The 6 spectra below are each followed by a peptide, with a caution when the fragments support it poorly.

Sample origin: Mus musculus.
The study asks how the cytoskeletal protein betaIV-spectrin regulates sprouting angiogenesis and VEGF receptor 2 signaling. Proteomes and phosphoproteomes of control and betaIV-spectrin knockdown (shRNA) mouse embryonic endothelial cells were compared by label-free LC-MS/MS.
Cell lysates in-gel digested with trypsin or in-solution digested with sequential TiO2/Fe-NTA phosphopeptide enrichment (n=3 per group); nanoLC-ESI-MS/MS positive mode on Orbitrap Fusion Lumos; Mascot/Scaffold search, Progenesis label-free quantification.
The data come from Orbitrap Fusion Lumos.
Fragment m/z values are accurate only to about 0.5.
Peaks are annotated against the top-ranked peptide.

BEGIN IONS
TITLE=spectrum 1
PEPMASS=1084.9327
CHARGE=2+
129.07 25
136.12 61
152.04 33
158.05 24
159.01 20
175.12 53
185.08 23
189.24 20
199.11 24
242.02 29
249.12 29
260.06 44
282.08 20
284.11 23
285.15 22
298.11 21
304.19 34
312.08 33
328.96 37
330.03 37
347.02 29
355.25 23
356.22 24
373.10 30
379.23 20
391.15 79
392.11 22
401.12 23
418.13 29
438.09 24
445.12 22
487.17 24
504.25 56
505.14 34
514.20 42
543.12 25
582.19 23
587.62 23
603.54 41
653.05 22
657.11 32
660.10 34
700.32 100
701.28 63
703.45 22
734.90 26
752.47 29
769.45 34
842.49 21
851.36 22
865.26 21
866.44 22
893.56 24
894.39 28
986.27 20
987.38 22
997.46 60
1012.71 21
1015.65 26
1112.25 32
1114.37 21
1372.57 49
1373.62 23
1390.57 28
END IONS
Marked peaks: no ion series assigned
Peptide matches: not identified
Neutral mass: 2167.851 Da

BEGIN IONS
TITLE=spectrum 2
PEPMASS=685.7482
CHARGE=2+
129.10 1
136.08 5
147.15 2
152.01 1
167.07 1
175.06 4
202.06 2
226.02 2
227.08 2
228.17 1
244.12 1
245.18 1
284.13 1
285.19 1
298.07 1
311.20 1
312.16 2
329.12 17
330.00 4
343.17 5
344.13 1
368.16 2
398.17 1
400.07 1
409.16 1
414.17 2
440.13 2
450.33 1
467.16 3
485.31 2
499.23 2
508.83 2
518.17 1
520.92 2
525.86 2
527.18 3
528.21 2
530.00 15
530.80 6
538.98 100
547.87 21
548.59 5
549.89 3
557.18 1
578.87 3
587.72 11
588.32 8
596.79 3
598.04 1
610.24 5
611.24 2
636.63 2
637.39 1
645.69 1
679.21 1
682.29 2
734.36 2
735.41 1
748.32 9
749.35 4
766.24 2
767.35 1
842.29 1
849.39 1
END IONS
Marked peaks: no ion series assigned
Peptide matches: unassigned
Neutral mass: 1369.482 Da

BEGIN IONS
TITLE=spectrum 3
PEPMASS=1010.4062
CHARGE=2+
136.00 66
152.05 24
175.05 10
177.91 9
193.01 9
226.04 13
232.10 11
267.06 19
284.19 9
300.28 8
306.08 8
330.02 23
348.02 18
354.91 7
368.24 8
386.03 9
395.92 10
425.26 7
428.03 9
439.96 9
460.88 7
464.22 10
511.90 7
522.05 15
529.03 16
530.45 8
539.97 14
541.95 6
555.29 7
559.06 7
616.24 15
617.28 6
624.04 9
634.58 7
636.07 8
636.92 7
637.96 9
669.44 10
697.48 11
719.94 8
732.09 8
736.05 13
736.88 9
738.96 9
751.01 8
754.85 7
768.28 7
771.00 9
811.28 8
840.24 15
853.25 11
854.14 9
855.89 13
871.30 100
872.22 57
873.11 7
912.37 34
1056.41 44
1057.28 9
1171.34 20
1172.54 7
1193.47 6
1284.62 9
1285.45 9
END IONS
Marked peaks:
y8: 871.30
y8 13C: 872.22
y10: 1056.41
y11: 1171.34
y4 or y10++: 529.03
y5: 616.24
b6: 736.05
y8-H2O: 853.25
y1: 175.05
b6-H3PO4: 637.96
y12: 1284.62
y12 13C: 1285.45
y10 13C: 1057.28
b7-H3PO4: 751.01
b4-H2O: 460.88
y5 13C: 617.28
Peptide matches:
#1 S[+79.9663]GSS[+79.9663]QELDGKPSASPQER	low, 45%
#2 S[+79.9663]GS[+79.9663]SQELDGKPSASPQER	very low, 30%
#3 SGS[+79.9663]S[+79.9663]QELDGKPSASPQER	very low, 20%
Protein match: Serine/arginine repetitive matrix protein 2 (Srrm2, Q8BTI8)
Organism: Mus musculus
Neutral mass: 2018.798 Da

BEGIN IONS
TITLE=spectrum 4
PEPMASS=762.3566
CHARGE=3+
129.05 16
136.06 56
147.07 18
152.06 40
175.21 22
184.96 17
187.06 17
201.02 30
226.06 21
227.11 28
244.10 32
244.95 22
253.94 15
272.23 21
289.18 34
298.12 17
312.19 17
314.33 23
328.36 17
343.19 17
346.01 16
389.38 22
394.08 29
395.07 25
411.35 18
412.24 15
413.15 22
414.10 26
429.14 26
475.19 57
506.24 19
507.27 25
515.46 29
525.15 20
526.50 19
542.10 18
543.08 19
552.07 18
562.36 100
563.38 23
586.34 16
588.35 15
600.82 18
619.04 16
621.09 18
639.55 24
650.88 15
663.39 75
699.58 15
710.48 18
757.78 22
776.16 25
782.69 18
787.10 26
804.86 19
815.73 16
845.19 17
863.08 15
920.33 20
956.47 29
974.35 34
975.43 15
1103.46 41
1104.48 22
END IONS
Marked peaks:
y6: 562.36
y7: 663.39
y5: 475.19
y3: 289.18
b2: 244.10
b2-NH3: 227.11
y6 13C: 563.38
b4-NH3: 413.15
y1: 175.21
b2-H2O: 226.06
b10++: 543.08
b3: 343.19
Peptide matches:
#1 ENVSLLAEDLEES[+79.9663]LTSSVGGR	fairly high, 95%
#2 ENVS[+79.9663]LLAEDLEESLTSSVGGR	very low, 5%
Modifications: phosphorylation on S13
Protein match: Nuclear pore complex protein Nup133 (Nup133, Q8R0G9)
Organism: Mus musculus
Neutral mass: 2284.048 Da
Residues the ladder does not order: E1-N2, S4-L10, E11-L14, S17-V18

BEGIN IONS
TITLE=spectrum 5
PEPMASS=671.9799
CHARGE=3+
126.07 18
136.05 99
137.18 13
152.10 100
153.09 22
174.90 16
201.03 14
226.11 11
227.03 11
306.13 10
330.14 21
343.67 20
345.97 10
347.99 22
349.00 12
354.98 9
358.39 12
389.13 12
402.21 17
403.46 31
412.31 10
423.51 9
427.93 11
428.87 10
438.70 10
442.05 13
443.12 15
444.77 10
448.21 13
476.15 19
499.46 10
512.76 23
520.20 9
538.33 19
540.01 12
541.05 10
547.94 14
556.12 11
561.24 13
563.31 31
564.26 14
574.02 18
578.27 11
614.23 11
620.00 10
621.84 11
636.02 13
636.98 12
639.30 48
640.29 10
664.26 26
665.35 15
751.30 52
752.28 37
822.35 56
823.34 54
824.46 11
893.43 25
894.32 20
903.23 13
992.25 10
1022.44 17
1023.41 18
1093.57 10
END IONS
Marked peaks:
y8: 822.35
y7: 751.30
y5: 563.31
y6: 664.26
y9: 893.43
y4: 476.15
b11-H3PO4: 1023.41
b4: 402.21
y10: 1022.44
y1: 174.90
y6 13C: 665.35
b12-H3PO4++: 547.94
y5 13C: 564.26
b11++: 561.24
y3: 389.13
b6: 556.12
b9-H3PO4++: 412.31
y11: 1093.57
b10: 992.25
Peptide matches:
#1 GTSRPGT[+79.9663]PSAEAASTSSTLR	medium, 70%
#2 GTSRPGTPS[+79.9663]AEAASTSSTLR	very low, 20%
Protein match: General transcription factor IIF subunit 1 (Gtf2f1, Q3THK3)
Organism: Mus musculus
Neutral mass: 2012.918 Da

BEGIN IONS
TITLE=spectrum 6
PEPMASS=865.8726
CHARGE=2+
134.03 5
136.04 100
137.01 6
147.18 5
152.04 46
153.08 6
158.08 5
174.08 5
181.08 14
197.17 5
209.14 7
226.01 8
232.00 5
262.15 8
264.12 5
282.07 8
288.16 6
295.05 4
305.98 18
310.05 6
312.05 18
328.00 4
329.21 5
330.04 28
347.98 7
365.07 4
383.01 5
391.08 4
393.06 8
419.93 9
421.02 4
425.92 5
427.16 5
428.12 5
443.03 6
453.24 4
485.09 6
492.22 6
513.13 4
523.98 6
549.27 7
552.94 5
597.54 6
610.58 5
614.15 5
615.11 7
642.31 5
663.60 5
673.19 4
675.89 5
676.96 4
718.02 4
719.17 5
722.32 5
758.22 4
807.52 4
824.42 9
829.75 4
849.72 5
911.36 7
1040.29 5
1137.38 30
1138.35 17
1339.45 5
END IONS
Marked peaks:
y11: 1137.38
y11 13C: 1138.35
y8: 824.42
y2: 262.15
y5: 549.27
y9: 911.36
y4: 492.22
b2-H3PO4: 197.17
y1: 147.18
b7-H3PO4: 722.32
b2: 295.05
y3: 391.08
Peptide matches:
#1 LT[+79.9663]PTTPESSSTGTEDK	low, 55%
#2 LTPTT[+79.9663]PESSSTGTEDK	very low, 35%
#3 LTPT[+79.9663]TPESSSTGTEDK	very low, 5%
Protein match: Sequestosome-1 (Sqstm1, Q64337)
Organism: Mus musculus
Neutral mass: 1729.731 Da